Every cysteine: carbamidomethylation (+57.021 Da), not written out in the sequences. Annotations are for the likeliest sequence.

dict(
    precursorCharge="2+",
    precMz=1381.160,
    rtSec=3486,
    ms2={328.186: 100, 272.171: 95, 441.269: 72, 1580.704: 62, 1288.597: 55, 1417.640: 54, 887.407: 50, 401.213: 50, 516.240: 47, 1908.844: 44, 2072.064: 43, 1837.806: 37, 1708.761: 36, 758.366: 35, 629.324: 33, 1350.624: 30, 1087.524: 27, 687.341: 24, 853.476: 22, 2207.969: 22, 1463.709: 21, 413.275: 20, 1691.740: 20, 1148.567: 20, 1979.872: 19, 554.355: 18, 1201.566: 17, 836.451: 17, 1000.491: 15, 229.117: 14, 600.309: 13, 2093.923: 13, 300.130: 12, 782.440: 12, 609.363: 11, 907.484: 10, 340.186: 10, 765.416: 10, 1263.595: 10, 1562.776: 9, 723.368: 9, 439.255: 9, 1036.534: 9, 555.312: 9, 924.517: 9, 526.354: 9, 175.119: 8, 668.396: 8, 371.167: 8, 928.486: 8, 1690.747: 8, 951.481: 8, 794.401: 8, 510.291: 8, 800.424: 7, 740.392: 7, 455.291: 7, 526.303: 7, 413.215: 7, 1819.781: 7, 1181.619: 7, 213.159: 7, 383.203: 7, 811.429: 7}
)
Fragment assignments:
| m/z | ion |
|---|---|
| 175.12 | y1 +R |
| 272.17 | y2 +P |
| 401.21 | y3 +E |
| 516.24 | y4 +D |
| 629.32 | y5 +I |
| 758.37 | y6 +E |
| 887.41 | y7 +E |
| 1000.49 | y8 +I |
| 1087.52 | y9 +S |
| 1201.57 | y10 +N |
| 1288.60 | y11 +S |
| 1417.64 | y12 +E |
| 1580.70 | y13 +Y |
| 1708.76 | y14 +Q |
| 1837.81 | y15 +E |
| 1908.84 | y16 +A |
| 1979.87 | y17 +A |
| 2093.92 | y18 +N |
| 2207.97 | y19 +N |
| 229.12 | b2 +ID |
| 328.19 | b3 +V |
| 441.27 | b4 +L |
| 554.36 | b5 +I |
| 668.40 | b6 +N |
| 782.44 | b7 +N |
| 853.48 | b8 +A |
| 924.52 | b9 +A |
| 1181.62 | b11 +EQ |
| 383.20 | y3-H2O |
| 1690.75 | y14-H2O |
| 1691.74 | y14-NH3 |
| 1819.78 | y15-H2O |
| 765.42 | b7-NH3 |
| 836.45 | b8-NH3 |
| 907.48 | b9-NH3 |
| 1036.53 | b10-NH3 |
| 413.28 | a4 |
| 213.16 | internal-VL |
| 300.13 | internal-NNA |
| 371.17 | internal-NNAA |
| 413.22 | internal-INNA |
Match: IDVLINNAAEQYESNSIEEIDEPR (almost certain, 99%)
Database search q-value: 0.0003
Neutral mass: 2760.305 Da
Order not fixed by the main ion series: I1-D2

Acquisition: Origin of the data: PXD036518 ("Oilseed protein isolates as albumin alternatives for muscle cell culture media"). Conditions of this sample: organism: Brassica napus; material: rapeseed protein isolate; extract: alkaline extraction, acid precipitation, soluble at pH 7.2, ultrafiltration 3 kDa. Peptides were produced with trypsin as the protease. The measurements used Orbitrap Exploris 480 as the mass spectrometer and HCD for fragmentation.